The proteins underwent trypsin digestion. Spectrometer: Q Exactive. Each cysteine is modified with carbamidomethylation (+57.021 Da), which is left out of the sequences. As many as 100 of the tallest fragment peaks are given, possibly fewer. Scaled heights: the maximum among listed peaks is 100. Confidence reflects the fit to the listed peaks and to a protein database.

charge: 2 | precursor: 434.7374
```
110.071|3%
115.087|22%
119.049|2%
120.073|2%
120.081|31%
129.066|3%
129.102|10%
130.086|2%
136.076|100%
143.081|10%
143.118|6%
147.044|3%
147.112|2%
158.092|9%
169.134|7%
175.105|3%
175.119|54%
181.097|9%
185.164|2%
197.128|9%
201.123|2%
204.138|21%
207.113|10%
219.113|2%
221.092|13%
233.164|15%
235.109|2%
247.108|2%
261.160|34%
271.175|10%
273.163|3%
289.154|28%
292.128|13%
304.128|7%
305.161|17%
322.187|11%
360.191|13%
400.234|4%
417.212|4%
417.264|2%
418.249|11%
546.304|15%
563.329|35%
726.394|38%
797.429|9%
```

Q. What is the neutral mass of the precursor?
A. 867.460 Da; that is (m/z − 1.00728) times 2.

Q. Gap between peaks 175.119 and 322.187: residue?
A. The distance between the peaks is 147.068, which fits the residue mass of phenylalanine (F), 147.068.

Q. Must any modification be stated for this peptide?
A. No, nothing to report.

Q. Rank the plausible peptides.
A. AAYQLFR - 0.99

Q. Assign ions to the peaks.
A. 175.119 -> y1+ +R; 322.187 -> y2+ +F; 563.329 -> y4+ +QL; 726.394 -> y5+ +Y; 797.429 -> y6+ +A; 143.081 -> b2+ +AA; 158.092 -> y1-NH3+; 305.161 -> y2-NH3+; 418.249 -> y3-NH3+; 546.304 -> y4-NH3+; 115.087 -> a2+; 207.113 -> int. AY-CO; 233.164 -> int. LF-CO; 235.109 -> int. AY; 261.160 -> int. LF; 292.128 -> int. YQ; 120.081 -> immonium F; 136.076 -> immonium Y

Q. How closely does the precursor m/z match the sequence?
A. m/z calculated: 434.7374. Resulting error: 0.0 ppm.